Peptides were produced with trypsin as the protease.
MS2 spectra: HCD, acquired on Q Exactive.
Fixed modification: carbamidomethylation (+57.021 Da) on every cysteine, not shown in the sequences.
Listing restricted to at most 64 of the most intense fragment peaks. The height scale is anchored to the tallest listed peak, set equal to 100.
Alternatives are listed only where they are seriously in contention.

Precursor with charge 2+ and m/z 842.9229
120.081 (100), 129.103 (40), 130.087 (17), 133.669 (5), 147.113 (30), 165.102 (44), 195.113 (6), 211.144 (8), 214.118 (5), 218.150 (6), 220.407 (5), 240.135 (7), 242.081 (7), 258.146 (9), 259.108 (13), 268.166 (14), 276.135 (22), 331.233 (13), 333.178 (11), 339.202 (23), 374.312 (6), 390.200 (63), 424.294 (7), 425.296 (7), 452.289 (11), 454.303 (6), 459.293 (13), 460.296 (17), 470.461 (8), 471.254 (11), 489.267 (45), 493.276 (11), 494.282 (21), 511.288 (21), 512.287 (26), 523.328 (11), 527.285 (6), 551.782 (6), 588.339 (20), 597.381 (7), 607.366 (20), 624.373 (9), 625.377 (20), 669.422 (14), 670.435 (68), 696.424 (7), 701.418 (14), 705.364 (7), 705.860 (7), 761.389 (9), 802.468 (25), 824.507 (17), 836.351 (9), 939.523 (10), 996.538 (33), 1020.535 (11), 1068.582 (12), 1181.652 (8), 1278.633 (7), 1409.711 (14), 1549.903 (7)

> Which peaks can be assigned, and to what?
immonium F at 120.081 | y4 at 390.200 | y5 at 489.267 | y1-H2O at 129.103 | y10 at 996.538 | y1 at 147.113 | y8 at 802.468 | b2 at 276.135 | y6 at 588.339 | y1-NH3 at 130.087 | y7 at 701.418 | b15 at 1409.711 | b2-NH3 at 259.108 | y3 at 333.178 | y5-H2O at 471.254 | y9 at 939.523 | y2-H2O at 258.146 | b13-NH3 at 1278.633 | b15(2+) isotope at 705.860 | b15(2+) at 705.364 | int(VGG) at 214.118

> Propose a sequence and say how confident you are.
FQGGNNAGHTLVVGGEK - very strong, 99%

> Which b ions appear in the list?
b2 and b15.

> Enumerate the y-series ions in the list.
y1, y3, y4, y5, y6, y7, y8, y9 and y10.